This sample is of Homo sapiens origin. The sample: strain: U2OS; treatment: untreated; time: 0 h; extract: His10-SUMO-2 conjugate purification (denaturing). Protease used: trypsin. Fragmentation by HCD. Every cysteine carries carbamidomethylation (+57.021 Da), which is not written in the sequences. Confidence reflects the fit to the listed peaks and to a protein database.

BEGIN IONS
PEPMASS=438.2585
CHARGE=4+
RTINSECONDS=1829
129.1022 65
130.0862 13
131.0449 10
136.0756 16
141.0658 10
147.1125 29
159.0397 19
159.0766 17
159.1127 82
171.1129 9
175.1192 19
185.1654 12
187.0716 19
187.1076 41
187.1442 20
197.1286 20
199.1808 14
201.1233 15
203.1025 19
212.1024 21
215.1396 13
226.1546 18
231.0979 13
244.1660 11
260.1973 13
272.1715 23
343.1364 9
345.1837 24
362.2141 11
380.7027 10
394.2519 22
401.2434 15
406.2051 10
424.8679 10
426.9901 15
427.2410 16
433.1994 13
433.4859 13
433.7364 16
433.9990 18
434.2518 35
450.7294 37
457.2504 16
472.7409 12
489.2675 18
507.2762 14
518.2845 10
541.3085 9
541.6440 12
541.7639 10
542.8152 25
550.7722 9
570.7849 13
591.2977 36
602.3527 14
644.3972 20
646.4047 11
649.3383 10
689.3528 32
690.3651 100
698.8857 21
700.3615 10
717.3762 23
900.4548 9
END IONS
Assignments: 147.1125 [y1]; 260.1973 [y2]; 518.2845 [y4]; 542.8152 [y9^2]; 362.2141 [y9^3]; 698.8857 [y12^2]; 541.3085 [y14^3]; 226.1546 [b2]; 129.1022 [y1-18]; 130.0862 [y1-17]; 433.9990 [prec-17^4]; 434.2518 [prec-17^4 M+1]; 541.6440 [y14^3 M+1]
Interpretation: KPKPTNPVEIKEELK
Match confidence: 0.99
Mods: none
Chemical formula: C79H136N20O24
Calculated mass: 1749.0036 Da
Explained intensity: 22%
Cleavages seen: 7 of 14
From protein: MYND-type zinc finger-containing chromatin reader ZMYND8 (ZMYND8, Q9ULU4)
Stretches of unproven order: P4-N6, P7-K11